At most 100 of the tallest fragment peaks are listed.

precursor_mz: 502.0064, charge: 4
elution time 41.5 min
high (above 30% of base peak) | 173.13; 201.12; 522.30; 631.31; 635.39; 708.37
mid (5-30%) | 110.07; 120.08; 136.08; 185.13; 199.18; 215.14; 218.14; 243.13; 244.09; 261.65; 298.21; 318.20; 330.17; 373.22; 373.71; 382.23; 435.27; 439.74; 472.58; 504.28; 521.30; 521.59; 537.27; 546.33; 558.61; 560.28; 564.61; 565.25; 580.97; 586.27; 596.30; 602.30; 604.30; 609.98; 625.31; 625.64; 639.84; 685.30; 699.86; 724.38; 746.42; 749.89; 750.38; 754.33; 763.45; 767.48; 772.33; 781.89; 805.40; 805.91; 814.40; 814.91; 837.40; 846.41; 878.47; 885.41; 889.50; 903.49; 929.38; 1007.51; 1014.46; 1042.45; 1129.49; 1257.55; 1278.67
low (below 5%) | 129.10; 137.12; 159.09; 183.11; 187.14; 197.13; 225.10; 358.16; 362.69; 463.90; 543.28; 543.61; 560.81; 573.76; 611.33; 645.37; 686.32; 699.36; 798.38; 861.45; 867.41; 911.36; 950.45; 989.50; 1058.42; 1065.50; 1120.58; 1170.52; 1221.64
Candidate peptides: {"ISIEM(ox)HGTLEDQLSHLR(+10)": "high, 98%"}
PTMs: oxidation on M5 and a heavy SILAC label on R17 | Theoretical neutral mass: 2003.9974 Da | Mass error: -0.4 ppm | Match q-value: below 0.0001 | Residues whose order the peaks leave open: none
Fragment annotation: [(185.13, "y1"), (298.21, "y2"), (435.27, "y3"), (218.14, "y3^2"), (522.30, "y4"), (261.65, "y4^2"), (635.39, "y5"), (318.20, "y5^2"), (763.45, "y6"), (382.23, "y6^2"), (878.47, "y7"), (439.74, "y7^2"), (1007.51, "y8"), (560.81, "y9^2"), (1221.64, "y10"), (611.33, "y10^2"), (1278.67, "y11"), (639.84, "y11^2"), (708.37, "y12^2"), (472.58, "y12^3"), (781.89, "y13^2"), (521.59, "y13^3"), (846.41, "y14^2"), (564.61, "y14^3"), (602.30, "y15^3"), (631.31, "y16^3"), (201.12, "b2"), (885.41, "b8"), (746.42, "y6-NH3"), (373.22, "y6-H2O^2"), (373.71, "y6-NH3^2"), (861.45, "y7-NH3"), (989.50, "y8-H2O"), (699.36, "y12-H2O^2"), (749.89, "y13-CH4SO^2"), (837.40, "y14-H2O^2"), (183.11, "b2-H2O"), (867.41, "b8-H2O"), (173.13, "a2"), (187.14, "TL-CO internal"), (197.13, "TL-H2O internal"), (215.14, "TL internal"), (225.10, "SH internal"), (243.13, "IE internal"), (244.09, "DQ internal"), (330.17, "SIE internal"), (358.16, "LED internal"), (110.07, "Imm-H"), (699.86, "y12-H2O^2+i")]

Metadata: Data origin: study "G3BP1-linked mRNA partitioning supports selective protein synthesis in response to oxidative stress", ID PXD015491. This one is from Homo sapiens. The sample: strain: PC-3; material: cells; extract: streptavidin pull-down of APEX-biotinylated proteins; silac mix: light empty-vector APEX control and heavy APEX-G3BP1. The enzyme used for digestion was trypsin. Fragmentation was carried out by HCD, with Orbitrap Fusion Lumos as the instrument.